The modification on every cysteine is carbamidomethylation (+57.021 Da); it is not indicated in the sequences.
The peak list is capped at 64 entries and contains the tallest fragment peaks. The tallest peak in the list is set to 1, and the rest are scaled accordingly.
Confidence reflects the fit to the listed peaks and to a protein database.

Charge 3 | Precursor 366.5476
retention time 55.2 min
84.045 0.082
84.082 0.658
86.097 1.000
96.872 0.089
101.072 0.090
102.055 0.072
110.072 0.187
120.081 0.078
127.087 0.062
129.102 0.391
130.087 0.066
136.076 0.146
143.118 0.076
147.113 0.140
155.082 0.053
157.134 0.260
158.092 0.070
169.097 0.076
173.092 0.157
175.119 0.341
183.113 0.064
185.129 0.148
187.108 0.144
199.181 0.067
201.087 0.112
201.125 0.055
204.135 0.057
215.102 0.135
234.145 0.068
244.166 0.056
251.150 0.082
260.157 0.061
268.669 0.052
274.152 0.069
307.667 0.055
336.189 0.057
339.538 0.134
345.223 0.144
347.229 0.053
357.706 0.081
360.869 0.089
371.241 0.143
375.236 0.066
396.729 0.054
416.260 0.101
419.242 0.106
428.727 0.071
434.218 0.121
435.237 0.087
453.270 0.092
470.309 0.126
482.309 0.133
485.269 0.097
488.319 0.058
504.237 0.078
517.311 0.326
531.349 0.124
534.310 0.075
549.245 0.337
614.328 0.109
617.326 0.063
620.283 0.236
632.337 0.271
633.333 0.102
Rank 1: KINAHVLM[Oxidation]R (confidence 99%)
PTMs: oxidation on M8
Formula: C47H84N16O12S
Theoretical neutral mass: 1096.6175 Da
Precursor error: +3.1 ppm
Intensity explained: 36%
Bond coverage: 6 of 8
Stretches of unproven order: N3-A4, L7-M8
Ions assigned:
84.045 0.082 = unknown
84.082 0.658 = Imm-K-NH3
86.097 1.000 = Imm-L/I
96.872 0.089 = unknown
101.072 0.090 = unknown
102.055 0.072 = unknown
110.072 0.187 = Imm-H
120.081 0.078 = unknown
127.087 0.062 = unknown
129.102 0.391 = unknown
130.087 0.066 = unknown
136.076 0.146 = unknown
143.118 0.076 = unknown
147.113 0.140 = unknown
155.082 0.053 = unknown
157.134 0.260 = unknown
158.092 0.070 = y1-NH3
169.097 0.076 = unknown
173.092 0.157 = unknown
175.119 0.341 = y1
183.113 0.064 = unknown
185.129 0.148 = unknown
187.108 0.144 = unknown
199.181 0.067 = unknown
201.087 0.112 = unknown
201.125 0.055 = unknown
204.135 0.057 = unknown
215.102 0.135 = unknown
234.145 0.068 = unknown
244.166 0.056 = unknown
251.150 0.082 = unknown
260.157 0.061 = unknown
268.669 0.052 = unknown
274.152 0.069 = b5-NH3++
307.667 0.055 = unknown
336.189 0.057 = y5++
339.538 0.134 = unknown
345.223 0.144 = unknown
347.229 0.053 = unknown
357.706 0.081 = unknown
360.869 0.089 = precursor-NH3+++
371.241 0.143 = y3-CH4SO
375.236 0.066 = unknown
396.729 0.054 = y7-CH4SO++
416.260 0.101 = unknown
419.242 0.106 = unknown
428.727 0.071 = y7++
434.218 0.121 = unknown
435.237 0.087 = y3
453.270 0.092 = y8-CH4SO++
470.309 0.126 = y4-CH4SO
482.309 0.133 = unknown
485.269 0.097 = y8++
488.319 0.058 = unknown
504.237 0.078 = unknown
517.311 0.326 = unknown
531.349 0.124 = unknown
534.310 0.075 = y4
549.245 0.337 = unknown
614.328 0.109 = unknown
617.326 0.063 = unknown
620.283 0.236 = unknown
632.337 0.271 = unknown
633.333 0.102 = unknown

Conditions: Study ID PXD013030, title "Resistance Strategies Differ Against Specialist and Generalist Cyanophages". Experimental condition: organism: Synechococcus; treatment: cyanophage infection. The protease here was trypsin. The peptide ions were fragmented by HCD; the mass spectrometer was Q Exactive.